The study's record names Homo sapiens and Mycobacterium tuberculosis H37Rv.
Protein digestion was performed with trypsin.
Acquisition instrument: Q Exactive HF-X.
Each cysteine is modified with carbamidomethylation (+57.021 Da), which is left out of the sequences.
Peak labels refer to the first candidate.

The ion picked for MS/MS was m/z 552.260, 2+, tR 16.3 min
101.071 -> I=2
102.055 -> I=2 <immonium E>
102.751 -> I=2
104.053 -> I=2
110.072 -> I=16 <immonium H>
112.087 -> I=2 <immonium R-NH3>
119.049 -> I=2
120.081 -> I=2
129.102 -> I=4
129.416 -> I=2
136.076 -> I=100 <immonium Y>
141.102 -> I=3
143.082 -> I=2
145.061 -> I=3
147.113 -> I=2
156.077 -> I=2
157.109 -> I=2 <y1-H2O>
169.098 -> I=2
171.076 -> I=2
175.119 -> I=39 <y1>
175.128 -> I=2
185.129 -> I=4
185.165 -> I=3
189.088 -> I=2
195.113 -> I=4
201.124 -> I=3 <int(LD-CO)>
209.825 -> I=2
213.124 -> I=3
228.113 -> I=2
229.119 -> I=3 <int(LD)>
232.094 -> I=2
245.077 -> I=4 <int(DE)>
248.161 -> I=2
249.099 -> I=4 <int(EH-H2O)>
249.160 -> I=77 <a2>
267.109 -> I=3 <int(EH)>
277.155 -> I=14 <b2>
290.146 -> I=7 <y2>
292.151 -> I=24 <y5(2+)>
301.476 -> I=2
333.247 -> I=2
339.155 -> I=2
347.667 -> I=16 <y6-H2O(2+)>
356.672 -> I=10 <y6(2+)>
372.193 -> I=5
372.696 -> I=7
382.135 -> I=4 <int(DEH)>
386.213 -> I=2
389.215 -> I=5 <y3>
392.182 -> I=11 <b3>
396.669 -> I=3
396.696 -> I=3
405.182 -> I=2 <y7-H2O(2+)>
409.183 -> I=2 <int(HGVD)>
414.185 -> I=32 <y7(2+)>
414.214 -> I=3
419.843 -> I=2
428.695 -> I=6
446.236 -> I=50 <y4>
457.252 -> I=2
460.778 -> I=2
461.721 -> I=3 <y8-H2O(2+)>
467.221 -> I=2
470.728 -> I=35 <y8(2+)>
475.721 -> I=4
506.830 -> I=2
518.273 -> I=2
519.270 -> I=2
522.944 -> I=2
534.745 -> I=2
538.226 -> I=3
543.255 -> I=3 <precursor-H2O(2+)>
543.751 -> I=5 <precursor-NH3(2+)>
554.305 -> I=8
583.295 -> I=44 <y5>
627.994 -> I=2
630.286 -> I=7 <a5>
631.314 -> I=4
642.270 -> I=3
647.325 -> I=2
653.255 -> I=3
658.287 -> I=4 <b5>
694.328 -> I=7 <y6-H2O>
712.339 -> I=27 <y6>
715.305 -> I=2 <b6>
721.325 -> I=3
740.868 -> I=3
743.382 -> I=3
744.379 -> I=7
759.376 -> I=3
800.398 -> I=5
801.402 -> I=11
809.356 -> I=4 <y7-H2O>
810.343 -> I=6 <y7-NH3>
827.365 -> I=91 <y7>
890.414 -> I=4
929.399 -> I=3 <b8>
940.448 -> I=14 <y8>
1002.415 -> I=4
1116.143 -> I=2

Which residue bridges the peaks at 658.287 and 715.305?
Between the peaks lies a gap of 57.018, matching glycine (G), for which the residue mass is 57.021.

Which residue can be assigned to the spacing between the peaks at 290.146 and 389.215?
Gap: 99.069 | Match: valine (V) | Residue mass: 99.068

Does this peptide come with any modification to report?
No.

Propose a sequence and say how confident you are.
YLDEHGVDR (near certain, 99%)